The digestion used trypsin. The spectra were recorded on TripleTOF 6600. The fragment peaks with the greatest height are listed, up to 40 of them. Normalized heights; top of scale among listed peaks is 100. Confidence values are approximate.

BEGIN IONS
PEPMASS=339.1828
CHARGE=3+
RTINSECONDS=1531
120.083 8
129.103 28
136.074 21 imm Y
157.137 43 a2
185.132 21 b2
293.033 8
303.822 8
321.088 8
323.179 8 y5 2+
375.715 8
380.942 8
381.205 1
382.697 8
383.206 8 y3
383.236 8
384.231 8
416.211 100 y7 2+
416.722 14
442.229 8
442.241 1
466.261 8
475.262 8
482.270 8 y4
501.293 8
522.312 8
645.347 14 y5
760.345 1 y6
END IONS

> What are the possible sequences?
{"ALADYVHAR": "99%"}

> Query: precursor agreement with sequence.
The calculated value is m/z 339.1822, and the resulting error is +1.9 ppm.

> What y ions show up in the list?
y3, y4, y5, y6 and y7.

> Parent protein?
Alpha-galactosidase (VitviT2T_015033, A0ABY9CPB1), residues 118 to 126; the same sequence is also encoded elsewhere (other genes: 3).

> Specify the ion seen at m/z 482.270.
Ion: y4. m/z: 482.270. Corresponds to the last 4 residues (VHAR), charge 1+.